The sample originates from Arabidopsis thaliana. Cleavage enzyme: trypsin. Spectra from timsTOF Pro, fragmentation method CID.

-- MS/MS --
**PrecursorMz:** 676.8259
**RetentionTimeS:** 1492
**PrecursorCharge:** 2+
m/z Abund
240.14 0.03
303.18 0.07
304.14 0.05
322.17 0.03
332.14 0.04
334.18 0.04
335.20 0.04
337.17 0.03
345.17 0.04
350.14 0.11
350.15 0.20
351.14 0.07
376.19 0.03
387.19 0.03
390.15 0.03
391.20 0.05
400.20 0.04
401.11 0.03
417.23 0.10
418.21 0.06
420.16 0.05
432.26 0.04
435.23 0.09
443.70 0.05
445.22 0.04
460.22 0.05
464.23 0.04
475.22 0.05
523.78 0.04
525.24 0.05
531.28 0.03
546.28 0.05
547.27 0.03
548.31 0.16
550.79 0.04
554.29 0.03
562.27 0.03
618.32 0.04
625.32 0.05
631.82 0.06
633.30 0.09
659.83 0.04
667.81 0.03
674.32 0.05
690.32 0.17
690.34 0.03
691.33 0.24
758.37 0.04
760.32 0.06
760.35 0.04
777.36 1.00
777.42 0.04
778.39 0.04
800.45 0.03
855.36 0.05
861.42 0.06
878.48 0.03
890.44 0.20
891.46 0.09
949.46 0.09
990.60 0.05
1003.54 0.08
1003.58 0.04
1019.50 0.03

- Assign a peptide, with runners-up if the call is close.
  EGYLLSGSQDQR
ID confidence: confident, 99%

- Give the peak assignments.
  303.18 -> y2; 418.21 -> y3; 633.30 -> y5; 690.32 -> y6; 777.36 -> y7; 890.44 -> y8; 1003.54 -> y9; 350.14 -> b3; 400.20 -> y3-H2O; 760.32 -> y7-NH3; 445.22 -> b4-H2O